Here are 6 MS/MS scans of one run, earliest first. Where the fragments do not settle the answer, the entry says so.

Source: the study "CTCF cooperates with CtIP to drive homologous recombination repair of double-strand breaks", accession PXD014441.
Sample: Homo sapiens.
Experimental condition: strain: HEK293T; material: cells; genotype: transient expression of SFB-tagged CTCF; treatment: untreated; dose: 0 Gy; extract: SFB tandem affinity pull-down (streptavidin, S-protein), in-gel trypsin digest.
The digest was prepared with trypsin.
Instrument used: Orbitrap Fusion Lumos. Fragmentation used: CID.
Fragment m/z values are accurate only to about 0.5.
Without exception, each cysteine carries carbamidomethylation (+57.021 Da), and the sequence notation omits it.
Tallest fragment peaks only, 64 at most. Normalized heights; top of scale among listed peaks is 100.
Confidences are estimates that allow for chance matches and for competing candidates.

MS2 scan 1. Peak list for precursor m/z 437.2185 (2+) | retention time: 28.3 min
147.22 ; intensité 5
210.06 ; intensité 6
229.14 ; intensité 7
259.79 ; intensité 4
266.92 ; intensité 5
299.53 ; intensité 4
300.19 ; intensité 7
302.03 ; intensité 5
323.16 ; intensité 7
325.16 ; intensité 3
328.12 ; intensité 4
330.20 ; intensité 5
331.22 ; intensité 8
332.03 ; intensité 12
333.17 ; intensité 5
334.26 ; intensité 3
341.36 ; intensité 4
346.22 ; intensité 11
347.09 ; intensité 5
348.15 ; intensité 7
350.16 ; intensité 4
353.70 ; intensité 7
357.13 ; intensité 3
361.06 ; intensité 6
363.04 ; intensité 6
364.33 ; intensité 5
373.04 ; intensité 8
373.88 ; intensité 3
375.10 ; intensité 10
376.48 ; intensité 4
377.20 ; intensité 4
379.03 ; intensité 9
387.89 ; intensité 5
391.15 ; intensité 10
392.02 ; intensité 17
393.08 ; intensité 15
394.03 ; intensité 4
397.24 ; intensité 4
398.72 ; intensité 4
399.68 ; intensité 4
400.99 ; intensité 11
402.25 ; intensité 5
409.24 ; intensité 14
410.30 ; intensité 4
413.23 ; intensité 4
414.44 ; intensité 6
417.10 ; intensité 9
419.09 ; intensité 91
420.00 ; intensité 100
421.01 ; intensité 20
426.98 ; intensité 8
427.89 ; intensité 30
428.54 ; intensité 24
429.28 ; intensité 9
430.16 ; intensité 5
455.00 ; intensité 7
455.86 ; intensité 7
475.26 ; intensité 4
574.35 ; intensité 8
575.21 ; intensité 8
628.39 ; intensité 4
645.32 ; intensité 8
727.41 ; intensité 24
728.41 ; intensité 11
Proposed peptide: (fo)-EAAQEAVK
Reliability: 0.90
Runners-up: none in contention
Mass error: -1.7 ppm
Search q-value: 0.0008
Neutral mass: 872.422 Da
Peak assignments:
| m/z | ion |
|---|---|
| 147.22 | y1 |
| 574.35 | y5 |
| 645.32 | y6 |
| 727.41 | b7 |
| 427.89 | prec-H2O^2 |
| 728.41 | b7 13C |

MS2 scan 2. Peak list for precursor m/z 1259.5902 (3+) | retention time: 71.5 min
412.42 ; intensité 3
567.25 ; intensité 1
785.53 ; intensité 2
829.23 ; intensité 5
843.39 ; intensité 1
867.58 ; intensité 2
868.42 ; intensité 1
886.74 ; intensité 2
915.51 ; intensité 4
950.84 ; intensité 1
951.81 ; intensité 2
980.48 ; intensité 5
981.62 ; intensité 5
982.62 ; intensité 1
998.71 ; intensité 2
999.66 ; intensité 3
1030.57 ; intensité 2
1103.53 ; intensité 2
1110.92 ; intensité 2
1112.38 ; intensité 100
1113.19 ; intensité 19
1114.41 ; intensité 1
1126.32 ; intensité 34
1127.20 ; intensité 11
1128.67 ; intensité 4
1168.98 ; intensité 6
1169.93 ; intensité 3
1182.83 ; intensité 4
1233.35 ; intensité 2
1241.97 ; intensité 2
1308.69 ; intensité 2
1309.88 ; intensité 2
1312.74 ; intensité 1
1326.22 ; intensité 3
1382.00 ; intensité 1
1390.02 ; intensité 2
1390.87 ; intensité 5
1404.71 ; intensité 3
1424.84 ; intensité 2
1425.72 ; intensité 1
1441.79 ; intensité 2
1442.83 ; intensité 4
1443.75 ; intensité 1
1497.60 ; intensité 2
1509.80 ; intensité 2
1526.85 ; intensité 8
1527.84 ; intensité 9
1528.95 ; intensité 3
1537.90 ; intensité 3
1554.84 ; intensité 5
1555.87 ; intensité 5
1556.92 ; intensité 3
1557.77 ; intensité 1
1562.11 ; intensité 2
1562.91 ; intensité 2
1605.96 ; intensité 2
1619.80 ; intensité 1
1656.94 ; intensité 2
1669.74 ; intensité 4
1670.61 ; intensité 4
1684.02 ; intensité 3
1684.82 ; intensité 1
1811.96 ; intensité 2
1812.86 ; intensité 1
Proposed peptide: (fo)-VGANGEVETLEQGELPPQEDPSWQKDPDYQPPAK
Reliability: 0.35
Runners-up: none of these, 0.65
Neutral mass: 3775.749 Da
Peak assignments:
| m/z | ion |
|---|---|
| 412.42 | y4 |
| 915.51 | y8 |
| 1030.57 | y9 |
| 829.23 | y14^2 |
| 1112.38 | y19^2 |
| 1562.11 | y27^2 |
| 1441.79 | b14 |
| 1554.84 | b15 |
| 980.48 | b10-H2O |
| 1526.85 | a15 |
| 1555.87 | b15 13C |

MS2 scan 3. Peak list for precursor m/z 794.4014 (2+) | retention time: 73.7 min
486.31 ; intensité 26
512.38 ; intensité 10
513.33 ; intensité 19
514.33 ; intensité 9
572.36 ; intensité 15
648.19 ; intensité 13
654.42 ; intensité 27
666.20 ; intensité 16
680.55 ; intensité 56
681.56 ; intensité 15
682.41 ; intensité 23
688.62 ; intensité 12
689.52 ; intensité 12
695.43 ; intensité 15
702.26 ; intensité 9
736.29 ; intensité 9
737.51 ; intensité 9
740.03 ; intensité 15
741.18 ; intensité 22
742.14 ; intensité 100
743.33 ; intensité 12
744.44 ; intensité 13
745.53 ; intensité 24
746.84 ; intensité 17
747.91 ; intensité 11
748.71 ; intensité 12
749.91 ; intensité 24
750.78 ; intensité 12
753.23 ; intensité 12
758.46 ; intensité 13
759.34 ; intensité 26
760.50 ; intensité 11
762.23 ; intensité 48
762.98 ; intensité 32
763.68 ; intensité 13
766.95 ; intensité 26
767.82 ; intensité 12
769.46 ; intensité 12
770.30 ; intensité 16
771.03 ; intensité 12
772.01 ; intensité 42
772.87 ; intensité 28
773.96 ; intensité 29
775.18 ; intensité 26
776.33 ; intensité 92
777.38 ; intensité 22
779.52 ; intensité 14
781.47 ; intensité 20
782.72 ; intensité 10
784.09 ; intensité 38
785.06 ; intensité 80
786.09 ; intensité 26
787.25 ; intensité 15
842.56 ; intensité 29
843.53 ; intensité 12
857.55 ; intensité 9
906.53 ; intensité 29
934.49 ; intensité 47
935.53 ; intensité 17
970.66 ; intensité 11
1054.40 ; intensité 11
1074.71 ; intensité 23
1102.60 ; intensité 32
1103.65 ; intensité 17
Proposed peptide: no reliable match
Neutral mass: 1586.788 Da

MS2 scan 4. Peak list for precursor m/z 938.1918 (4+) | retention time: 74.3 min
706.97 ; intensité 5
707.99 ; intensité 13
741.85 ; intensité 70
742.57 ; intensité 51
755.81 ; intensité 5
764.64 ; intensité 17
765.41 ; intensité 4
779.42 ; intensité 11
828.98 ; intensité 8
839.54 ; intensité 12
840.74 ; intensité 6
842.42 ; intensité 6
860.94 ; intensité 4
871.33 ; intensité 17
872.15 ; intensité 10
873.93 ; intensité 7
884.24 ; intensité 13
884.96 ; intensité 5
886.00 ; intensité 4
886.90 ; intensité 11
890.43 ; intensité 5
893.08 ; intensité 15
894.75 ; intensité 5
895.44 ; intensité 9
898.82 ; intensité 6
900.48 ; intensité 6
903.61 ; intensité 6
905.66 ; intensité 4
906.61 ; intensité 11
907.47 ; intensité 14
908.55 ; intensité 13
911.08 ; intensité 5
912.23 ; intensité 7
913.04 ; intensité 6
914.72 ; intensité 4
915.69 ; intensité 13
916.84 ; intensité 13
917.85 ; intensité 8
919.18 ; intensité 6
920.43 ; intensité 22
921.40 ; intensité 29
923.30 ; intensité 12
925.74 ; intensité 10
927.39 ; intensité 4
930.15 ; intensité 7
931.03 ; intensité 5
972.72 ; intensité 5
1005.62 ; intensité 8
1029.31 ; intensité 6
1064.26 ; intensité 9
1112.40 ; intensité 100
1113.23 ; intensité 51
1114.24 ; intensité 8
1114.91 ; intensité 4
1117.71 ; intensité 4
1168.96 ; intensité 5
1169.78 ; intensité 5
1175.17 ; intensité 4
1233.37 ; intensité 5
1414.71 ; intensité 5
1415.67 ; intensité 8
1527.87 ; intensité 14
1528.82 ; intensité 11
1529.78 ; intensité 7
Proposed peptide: VGAN(deam)GEVETLEQGELPPQEDPSWQKDPDYQPPAK
Reliability: 0.35
Runners-up: VGANGEVETLEQ(deam)GELPPQEDPSWQKDPDYQPPAK, 0.10; none of these, 0.55
The site of the modification is ambiguous.
Neutral mass: 3748.738 Da
Peak assignments, taking the likeliest candidate:
| m/z | ion |
|---|---|
| 915.69 | y8 |
| 1112.40 | y19^2 |
| 741.85 | y19^3 |
| 779.42 | y20^3 |
| 1233.37 | y21^2 |
| 884.24 | y23^3 |
| 1414.71 | b14 |
| 707.99 | b14^2 |
| 1527.87 | b15 |
| 764.64 | b15^2 |
| 925.74 | b18^2 |
| 1528.82 | b15 13C |

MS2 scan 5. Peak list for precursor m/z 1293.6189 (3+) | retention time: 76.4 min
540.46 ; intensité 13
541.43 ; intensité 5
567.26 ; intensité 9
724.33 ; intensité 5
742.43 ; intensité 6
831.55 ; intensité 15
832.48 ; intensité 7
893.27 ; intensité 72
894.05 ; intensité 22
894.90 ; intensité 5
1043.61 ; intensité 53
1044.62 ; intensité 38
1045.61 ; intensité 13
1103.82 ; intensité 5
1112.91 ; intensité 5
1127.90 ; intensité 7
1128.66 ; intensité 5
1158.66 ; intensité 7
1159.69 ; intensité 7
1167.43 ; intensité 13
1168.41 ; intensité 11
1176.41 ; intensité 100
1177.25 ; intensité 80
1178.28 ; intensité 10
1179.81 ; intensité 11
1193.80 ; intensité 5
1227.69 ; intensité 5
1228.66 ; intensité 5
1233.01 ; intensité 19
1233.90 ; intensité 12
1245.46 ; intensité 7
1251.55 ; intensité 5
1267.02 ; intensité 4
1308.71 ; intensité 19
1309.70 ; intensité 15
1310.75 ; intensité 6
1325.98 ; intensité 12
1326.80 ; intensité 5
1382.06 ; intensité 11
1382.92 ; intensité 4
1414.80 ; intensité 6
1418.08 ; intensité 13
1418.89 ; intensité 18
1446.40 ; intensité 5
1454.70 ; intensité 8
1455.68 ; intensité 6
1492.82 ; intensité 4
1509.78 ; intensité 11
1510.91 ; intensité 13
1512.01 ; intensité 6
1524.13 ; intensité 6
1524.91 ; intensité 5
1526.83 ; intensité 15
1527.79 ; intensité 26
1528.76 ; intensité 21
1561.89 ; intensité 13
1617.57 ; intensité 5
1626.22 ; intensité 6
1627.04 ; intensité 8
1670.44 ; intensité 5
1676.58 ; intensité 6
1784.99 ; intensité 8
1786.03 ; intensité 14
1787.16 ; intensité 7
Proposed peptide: VGANGEVETLEQGELPPQ(deam)EDPSWQKDPDYQPPAKK picked at isotope +1
Reliability: 0.45
Runners-up: VGANGEVETLEQGELPPQEDPSWQ(deam)KDPDYQPPAKK picked at isotope +1, 0.30; VGANGEVETLEQGELPPQEDPSWQKDPDYQ(deam)PPAKK picked at isotope +1, 0.05; none of these, 0.20
Organism: Homo sapiens
Neutral mass: 3877.835 Da (M+1 peak)
Peak assignments, taking the likeliest candidate:
| m/z | ion |
|---|---|
| 540.46 | y5 |
| 831.55 | y7 |
| 1043.61 | y9 |
| 1158.66 | y10 |
| 1414.80 | y12 |
| 1784.99 | y15 |
| 893.27 | y15^2 |
| 1176.41 | y20^2 |
| 1325.98 | y23^2 |
| 1454.70 | y25^2 |
| 1561.89 | y27^2 |
| 1626.22 | y28^2 |
| 1179.81 | y31^3 |
| 1227.69 | b12 |
| 1526.83 | b15 |
| 1418.08 | b26^2 |
| 1524.13 | b28^2 |
| 1509.78 | b15-NH3 |
| 1233.01 | b23^2 or y21^2 |
| 541.43 | y5 13C |
| 832.48 | y7 13C |
| 1044.62 | y9 13C |
| 1228.66 | b12 13C |

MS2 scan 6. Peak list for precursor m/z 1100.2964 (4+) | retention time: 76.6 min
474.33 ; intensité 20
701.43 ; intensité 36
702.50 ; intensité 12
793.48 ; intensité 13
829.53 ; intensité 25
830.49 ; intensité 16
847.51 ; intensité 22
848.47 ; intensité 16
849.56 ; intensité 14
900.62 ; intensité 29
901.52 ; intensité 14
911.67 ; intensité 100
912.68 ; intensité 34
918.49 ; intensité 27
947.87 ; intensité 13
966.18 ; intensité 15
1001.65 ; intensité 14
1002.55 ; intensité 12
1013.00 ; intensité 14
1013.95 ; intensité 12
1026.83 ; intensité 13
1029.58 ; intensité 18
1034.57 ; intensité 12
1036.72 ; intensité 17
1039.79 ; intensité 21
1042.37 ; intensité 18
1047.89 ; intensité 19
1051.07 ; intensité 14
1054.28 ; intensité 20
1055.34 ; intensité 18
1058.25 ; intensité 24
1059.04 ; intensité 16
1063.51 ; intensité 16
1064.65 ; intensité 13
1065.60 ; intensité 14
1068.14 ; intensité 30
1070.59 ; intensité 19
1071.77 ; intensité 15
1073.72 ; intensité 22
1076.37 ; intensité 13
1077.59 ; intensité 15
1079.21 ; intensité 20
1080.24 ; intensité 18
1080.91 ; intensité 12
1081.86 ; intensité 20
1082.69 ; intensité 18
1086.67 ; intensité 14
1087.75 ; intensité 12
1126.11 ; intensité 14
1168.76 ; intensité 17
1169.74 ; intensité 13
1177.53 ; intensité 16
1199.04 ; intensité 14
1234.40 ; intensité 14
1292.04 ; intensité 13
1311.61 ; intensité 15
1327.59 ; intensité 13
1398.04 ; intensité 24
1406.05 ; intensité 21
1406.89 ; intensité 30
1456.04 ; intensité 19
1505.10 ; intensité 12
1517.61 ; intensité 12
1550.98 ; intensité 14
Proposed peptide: no peptide assigned
Neutral mass: 4397.156 Da